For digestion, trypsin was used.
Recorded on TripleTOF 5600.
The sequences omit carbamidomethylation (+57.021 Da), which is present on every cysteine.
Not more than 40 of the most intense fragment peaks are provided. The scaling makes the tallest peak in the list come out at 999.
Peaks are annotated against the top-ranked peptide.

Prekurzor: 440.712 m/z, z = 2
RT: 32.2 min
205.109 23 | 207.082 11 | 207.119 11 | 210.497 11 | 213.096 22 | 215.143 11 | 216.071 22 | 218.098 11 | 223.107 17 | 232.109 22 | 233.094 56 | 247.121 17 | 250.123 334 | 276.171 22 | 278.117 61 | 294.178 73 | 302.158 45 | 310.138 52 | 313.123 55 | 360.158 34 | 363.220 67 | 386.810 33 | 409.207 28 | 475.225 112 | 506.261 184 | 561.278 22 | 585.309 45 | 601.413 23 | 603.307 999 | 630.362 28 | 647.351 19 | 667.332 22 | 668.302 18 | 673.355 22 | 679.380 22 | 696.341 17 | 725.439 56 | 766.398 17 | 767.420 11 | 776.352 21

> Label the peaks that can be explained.
294.18: y2
409.21: y3
506.26: y4
603.31: y5
302.16: y5++
278.12: b2
276.17: y2-H2O
585.31: y5-H2O
250.12: a2
310.14: int(PPD)

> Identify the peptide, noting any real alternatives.
NYPPDFK - 0.95